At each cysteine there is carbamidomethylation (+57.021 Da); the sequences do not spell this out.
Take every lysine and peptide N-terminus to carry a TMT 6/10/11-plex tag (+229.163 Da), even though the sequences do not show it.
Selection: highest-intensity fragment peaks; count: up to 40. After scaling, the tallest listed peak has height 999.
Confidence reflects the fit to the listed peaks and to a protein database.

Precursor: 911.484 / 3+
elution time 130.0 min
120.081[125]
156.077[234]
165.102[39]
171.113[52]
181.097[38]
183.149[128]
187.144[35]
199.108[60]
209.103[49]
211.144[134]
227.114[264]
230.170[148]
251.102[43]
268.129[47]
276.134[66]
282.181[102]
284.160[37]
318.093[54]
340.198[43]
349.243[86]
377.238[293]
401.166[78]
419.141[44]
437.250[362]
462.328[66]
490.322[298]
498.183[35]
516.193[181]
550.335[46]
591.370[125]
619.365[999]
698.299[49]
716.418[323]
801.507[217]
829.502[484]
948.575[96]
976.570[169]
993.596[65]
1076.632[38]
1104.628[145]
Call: FLEPIFQPTSDDVTISYLPLAH, probability 0.99
Elemental formula: C126[13C]4H195N26[15N]O37
Monoisotopic mass: 2731.4312 Da
Share of listed intensity explained: 95%
Bond coverage: 12 of 21
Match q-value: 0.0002
From protein: Long-chain-fatty-acid--CoA ligase 5 (Acsl5, Q8JZR0)
Position in protein: 288-309
Organism: Mus musculus
Termini: one end was not made by the enzyme
Residues the ladder does not order: P8-Y17
Peaks accounted for: 619.365 b3, 829.502 b5, 437.250 y4, 716.418 b4, 490.322 b2, 377.238 b1, 227.114 y2, 156.077 y1, 801.507 a5, 516.193 int PTSDD, 976.570 b6, 230.170 cleaved tag, 1104.628 b7, 211.144 int PI, 183.149 int PI-CO, 591.370 a3, 120.081 imm(F), 282.181 int PLA, 948.575 a6, 349.243 a1, 401.166 int PTSD, 276.134 int FQ, 462.328 a2, 199.108 int PT, 318.093 int SDD, 171.113 int PT-CO, 209.103 y2-H2O, 550.335 y5, 419.141 int TSDD, 340.198 y3, 251.102 int SY, 181.097 int PT-H2O, 1076.632 a7

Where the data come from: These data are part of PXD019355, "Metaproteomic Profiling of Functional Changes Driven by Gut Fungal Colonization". The material is from Mus musculus. Sample conditions: material: jejunal tissue. The digest was prepared with trypsin. Measured on Orbitrap Fusion Lumos (HCD).